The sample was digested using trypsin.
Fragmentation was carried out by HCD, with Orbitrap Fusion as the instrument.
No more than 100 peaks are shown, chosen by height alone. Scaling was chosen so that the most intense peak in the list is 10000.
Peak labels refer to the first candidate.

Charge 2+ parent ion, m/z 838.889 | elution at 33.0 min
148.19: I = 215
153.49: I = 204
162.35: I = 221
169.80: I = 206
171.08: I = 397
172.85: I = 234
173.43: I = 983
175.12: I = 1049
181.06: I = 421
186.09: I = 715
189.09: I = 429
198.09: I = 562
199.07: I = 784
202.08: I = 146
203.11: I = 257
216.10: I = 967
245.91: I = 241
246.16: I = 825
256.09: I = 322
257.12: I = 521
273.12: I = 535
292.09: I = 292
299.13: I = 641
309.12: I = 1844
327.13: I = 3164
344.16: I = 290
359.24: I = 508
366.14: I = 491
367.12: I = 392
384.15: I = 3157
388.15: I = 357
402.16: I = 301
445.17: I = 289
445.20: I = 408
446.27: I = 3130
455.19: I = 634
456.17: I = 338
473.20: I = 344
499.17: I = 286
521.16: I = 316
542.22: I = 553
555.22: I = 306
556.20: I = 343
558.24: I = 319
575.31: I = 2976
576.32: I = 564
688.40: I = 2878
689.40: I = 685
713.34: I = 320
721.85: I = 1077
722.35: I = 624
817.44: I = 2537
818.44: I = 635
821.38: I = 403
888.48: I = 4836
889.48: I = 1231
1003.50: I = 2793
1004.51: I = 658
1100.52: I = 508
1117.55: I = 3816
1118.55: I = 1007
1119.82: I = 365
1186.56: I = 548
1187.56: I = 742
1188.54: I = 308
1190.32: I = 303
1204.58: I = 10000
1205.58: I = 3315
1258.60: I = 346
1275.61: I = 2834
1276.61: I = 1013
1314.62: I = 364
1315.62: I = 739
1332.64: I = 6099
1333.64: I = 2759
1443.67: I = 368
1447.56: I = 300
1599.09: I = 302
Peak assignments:
y_11	1204.58
y_13	1332.64
y_8	888.48
y_10	1117.55
y_11+i	1205.58
b_3-H2O	327.13
b_4-H2O	384.15
y_4	446.27
y_5	575.31
y_6	688.40
y_12	1275.61
y_9	1003.50
y_13+i	1333.64
y_7	817.44
y_8+i	889.48
y_14-H2O(2+)	721.85
y_1	175.12
y_12+i	1276.61
y_10+i	1118.55
int. SQ	216.10
y_2	246.16
b_2-H2O	199.07
y_11-NH3	1187.56
y_13-NH3	1315.62
int. QG	186.09
y_6+i	689.40
y_9+i	1004.51
y_7+i	818.44
b_5-H2O	455.19
y_14-H2O(2+)+i	722.35
y_5+i	576.32
int. SQ-H2O	198.09
b_6-H2O	542.22
y_11-H2O	1186.56
int. SQG	273.12
int. QGA	257.12
y_10-NH3	1100.52
y_3	359.24
a_2	189.09
a_5	445.20
y_14-NH3	1443.67
y_13-H2O	1314.62
int. ASND	388.15
y_12-NH3	1258.60
b_5	473.20
b_5-NH3	456.17
b_4	402.16
int. SQGA	344.16
Proposed peptide: ESQGASNDAEIESLAR
Estimated probability: 99%
PTMs: none
Theoretical neutral mass: 1675.7649 Da
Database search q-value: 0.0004
Observed mass: 1675.763 Da